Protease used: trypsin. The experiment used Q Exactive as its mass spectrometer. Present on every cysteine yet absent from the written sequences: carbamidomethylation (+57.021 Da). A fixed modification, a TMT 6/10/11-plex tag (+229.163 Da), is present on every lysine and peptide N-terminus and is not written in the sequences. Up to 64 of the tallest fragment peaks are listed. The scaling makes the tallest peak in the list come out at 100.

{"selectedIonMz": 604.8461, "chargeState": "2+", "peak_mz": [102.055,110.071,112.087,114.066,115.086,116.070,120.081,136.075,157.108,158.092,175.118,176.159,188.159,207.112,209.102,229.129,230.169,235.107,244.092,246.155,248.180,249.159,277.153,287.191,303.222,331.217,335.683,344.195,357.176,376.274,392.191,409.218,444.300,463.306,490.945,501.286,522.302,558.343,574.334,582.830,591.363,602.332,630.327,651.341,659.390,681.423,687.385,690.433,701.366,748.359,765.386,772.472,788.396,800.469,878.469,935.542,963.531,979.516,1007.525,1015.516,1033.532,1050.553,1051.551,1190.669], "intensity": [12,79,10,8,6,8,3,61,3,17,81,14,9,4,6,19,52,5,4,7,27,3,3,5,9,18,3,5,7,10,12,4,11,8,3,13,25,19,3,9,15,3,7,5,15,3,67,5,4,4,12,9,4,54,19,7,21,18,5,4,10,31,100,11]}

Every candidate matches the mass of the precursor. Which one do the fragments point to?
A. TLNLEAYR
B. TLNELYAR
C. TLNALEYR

(B)
A count of matched b and y ions gives 9 for A, 13 for B and 7 for C.

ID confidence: 0.99
Peak labels: 102.06: Imm-E; 112.09: Imm-R-NH3; 136.08: Imm-Y; 157.11: y1-H2O; 158.09: y1-NH3; 175.12: y1; 207.11: YA-CO internal; 229.13: y2-NH3; 230.17: cleaved tag; 235.11: YA internal; 244.09: NE internal; 246.16: y2; 249.16: LY-CO internal; 277.15: LY internal; 303.22: a1; 331.22: b1; 357.18: LNE internal; 392.19: y3-NH3; 409.22: y3; 444.30: b2; 522.30: y4; 558.34: b3; 651.34: y5; 659.39: a4; 687.39: b4; 748.36: y6-NH3; 765.39: y6; 772.47: a5; 800.47: b5; 878.47: y7; 935.54: a6; 963.53: b6